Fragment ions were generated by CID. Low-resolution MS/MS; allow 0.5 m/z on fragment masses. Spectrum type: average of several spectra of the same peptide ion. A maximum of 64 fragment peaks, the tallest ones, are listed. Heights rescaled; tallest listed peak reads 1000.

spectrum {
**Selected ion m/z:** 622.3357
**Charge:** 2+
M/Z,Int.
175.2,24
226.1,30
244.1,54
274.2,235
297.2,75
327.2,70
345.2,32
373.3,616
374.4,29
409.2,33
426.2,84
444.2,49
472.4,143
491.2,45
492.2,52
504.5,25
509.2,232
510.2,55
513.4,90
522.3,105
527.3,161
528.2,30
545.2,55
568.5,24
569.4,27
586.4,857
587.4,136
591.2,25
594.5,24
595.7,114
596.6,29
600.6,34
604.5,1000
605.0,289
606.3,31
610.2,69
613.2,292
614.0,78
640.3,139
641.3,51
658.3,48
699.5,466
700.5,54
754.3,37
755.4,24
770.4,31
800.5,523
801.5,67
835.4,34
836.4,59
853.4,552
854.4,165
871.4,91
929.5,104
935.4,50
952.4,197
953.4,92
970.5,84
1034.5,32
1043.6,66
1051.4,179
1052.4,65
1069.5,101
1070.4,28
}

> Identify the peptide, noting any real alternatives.
1. EANETINVVVR: confident, 99%

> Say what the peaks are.
y(5) at 586.4 | y(3) at 373.3 | b(8)-H2O at 853.4 | y(7) at 800.5 | y(6) at 699.5 | precursor-H2O^2 at 613.2 | y(2) at 274.2 | b(9)-H2O at 952.4 | b(5)-H2O at 527.3 | y(4) at 472.4 | b(6)-H2O at 640.3 | y(5) isotope at 587.4 | y(9)^2 at 522.3 | y(8) at 929.5 | b(10) at 1069.5 | b(9)-H2O isotope at 953.4 | b(8) at 871.4 | y(9)-H2O^2 at 513.4 | b(4)-H2O at 426.2 | b(9) at 970.5 | b(3)-H2O at 297.2 | y(7) isotope at 801.5 | y(9) at 1043.6 | b(5) at 545.2 | y(6) isotope at 700.5 | b(4) at 444.2 | b(6) at 658.3 | b(7)-H2O at 754.3 | y(3) isotope at 374.4 | b(10) isotope at 1070.4 | y(5)-NH3 at 569.4 | y(1) at 175.2